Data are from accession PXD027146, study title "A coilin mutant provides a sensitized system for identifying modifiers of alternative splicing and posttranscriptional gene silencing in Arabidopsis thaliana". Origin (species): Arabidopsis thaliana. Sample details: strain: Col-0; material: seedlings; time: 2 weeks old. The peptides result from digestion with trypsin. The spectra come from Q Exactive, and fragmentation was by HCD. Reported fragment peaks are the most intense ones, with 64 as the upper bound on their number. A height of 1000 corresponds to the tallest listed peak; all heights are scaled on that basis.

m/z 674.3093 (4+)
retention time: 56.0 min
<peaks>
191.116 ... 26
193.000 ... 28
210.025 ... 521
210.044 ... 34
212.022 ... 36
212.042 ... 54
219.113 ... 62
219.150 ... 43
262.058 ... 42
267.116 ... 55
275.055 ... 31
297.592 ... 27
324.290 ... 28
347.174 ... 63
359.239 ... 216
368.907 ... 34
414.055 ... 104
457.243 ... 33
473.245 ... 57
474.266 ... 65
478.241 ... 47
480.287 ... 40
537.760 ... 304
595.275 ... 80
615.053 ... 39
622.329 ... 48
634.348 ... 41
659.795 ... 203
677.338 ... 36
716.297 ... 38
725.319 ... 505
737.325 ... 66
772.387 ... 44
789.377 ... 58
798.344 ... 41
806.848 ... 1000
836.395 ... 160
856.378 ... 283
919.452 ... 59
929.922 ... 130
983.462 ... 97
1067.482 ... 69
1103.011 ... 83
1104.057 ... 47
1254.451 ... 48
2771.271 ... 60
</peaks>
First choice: VDM(ox)KAGFAFVYMEDERDAEDAIR
Confidence: firm, 99%
Mods: oxidation on M3
Chemical formula: C116H176N30O40S2
Theoretical neutral mass: 2693.2102 Da
Error: -0.8 ppm
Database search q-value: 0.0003
Precursor neutral mass: 2693.208 Da
Order not fixed by the main ion series: V1-K4, G6-A8, D17-E19, A21-R23
Matched peaks: {"y3": 359.24, "y4": 474.27, "y7": 789.38, "y8 2+": 473.25, "y9 2+": 537.76, "y10 2+": 595.28, "y11 2+": 659.80, "y12 2+": 725.32, "y13 2+": 806.85, "y14 2+": 856.38, "y15 2+": 929.92, "y18 2+": 1067.48, "y19 2+": 1103.01, "b8": 836.40, "b9": 983.46, "y4-NH3": 457.24, "y13-NH3 2+": 798.34, "int(FA-CO)": 191.12, "int(FA)": 219.11, "int(M(ox)KA)": 347.17}